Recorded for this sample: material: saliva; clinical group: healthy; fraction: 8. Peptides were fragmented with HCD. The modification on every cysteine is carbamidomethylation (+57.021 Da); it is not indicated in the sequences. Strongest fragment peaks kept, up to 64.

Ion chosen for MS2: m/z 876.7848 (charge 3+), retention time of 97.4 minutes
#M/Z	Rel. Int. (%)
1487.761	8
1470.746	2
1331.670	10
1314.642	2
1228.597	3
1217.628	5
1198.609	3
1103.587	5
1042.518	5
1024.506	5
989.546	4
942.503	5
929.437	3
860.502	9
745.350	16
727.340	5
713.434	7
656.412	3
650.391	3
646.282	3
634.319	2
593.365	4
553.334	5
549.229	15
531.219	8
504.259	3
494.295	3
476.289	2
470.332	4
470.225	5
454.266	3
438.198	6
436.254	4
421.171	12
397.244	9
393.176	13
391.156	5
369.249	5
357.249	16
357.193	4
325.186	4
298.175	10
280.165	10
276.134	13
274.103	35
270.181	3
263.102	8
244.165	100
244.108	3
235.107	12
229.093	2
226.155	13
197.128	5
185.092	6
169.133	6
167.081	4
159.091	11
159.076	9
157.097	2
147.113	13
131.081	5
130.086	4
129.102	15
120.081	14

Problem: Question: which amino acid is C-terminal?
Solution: Lysine (K).

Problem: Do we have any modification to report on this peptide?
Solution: No.

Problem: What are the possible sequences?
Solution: SADFQPVPSIVGVNNNEFGWLIPK
Estimated probability: 99%

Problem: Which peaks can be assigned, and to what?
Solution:
y1+ +K: 147.11
y2+ +P: 244.17
y3+ +I: 357.25
y4+ +L: 470.33
y5+ +W: 656.41
y6+ +G: 713.43
y7+ +F: 860.50
y8+ +E: 989.55
y9+ +N: 1103.59
y10+ +N: 1217.63
y11+ +N: 1331.67
y13+ +GV: 1487.76
y17++: 942.50
b2+ +SA: 159.08
b3+ +D: 274.10
b4+ +F: 421.17
b5+ +Q: 549.23
b6+ +P: 646.28
b7+ +V: 745.35
b9+ +PS: 929.44
b10+ +I: 1042.52
b12+ +VG: 1198.61
y1-H2O+: 129.10
y1-NH3+: 130.09
y2-H2O+: 226.16
y11-NH3+: 1314.64
y13-NH3+: 1470.75
b5-H2O+: 531.22
b7-H2O+: 727.34
b10-H2O+: 1024.51
a2+: 131.08
a4+: 393.18
internal VG: 157.10
internal PS-H2O: 167.08
internal PV-CO: 169.13
internal PS: 185.09
internal PV: 197.13
internal NN: 229.09
internal DF-CO: 235.11
internal GW: 244.11
internal DF: 263.10
internal IVG: 270.18
internal FQ: 276.13
internal PSI-H2O: 280.17
internal PSI: 298.18
internal QPV: 325.19
internal GWL: 357.19
internal IVGV: 369.25
internal VPSI: 397.24
internal PSIVG: 454.27
internal PVPSI: 494.30
internal FGWL: 504.26
internal PSIVGV: 553.33
internal PVPSIV: 593.37
immonium F: 120.08
immonium W: 159.09